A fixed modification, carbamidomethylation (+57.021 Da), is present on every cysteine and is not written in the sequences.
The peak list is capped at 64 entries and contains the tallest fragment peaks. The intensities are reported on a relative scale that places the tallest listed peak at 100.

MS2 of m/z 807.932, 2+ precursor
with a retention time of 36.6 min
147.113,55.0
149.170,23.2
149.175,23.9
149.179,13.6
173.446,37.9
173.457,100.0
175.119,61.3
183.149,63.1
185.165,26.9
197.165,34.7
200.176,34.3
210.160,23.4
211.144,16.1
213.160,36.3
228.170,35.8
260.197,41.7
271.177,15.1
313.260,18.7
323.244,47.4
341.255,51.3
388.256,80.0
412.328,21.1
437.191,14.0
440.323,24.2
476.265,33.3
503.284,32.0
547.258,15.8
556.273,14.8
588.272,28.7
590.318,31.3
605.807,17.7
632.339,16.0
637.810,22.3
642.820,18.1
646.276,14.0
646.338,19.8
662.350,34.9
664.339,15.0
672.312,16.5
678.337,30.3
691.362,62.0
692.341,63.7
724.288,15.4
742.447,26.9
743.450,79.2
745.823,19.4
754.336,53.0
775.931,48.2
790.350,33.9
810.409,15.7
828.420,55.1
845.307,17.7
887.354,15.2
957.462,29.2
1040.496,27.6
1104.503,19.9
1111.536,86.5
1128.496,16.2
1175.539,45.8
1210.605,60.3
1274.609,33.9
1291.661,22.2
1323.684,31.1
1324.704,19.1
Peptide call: KVIVAM(ox)EHTSN(deam)GAIK
Confidence in the match: high
PTMs: oxidation on M6 and deamidation on N11 | Elemental formula: C69H119N19O23S | Calculated mass: 1613.8447 Da | Explained intensity: 55% | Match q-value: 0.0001 | Source protein: 3-oxoacid CoA-transferase, B subunit (dxnH2, D5RCS1) | Residues: 141-155 | Organism: Fusobacterium nucleatum | Residues whose order the peaks leave open: K1-V2
Fragment matches: 147.113 y1 | 260.197 y2 | 388.256 y4 | 503.284 y5 | 590.318 y6 | 691.362 y7 | 828.420 y8 | 957.462 y9 | 1104.503 y10 | 1175.539 y11 | 588.272 y11++ | 1274.609 y12 | 637.810 y12++ | 228.170 b2 | 341.255 b3 | 440.323 b4 | 642.820 b12++ | 678.337 b13++ | 810.409 y8-H2O | 1040.496 y10-CH4SO | 1111.536 y11-CH4SO | 556.273 y11-CH4SO++ | 1210.605 y12-CH4SO | 605.807 y12-CH4SO++ | 1323.684 y13-CH4SO | 210.160 b2-H2O | 211.144 b2-NH3 | 323.244 b3-H2O | 1291.661 b13-CH4SO | 200.176 a2 | 313.260 a3 | 412.328 a4 | 775.931 parent-CH4SO++

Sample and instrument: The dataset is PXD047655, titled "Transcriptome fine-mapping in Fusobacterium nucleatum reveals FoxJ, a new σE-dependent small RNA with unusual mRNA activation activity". The sample under study is from Fusobacterium nucleatum subsp. nucleatum ATCC 23726. Sample details: strain: ATCC 23726; material: cells; genome: NZ_CP028109.1. Digest: trypsin. Acquired on Orbitrap Fusion with HCD.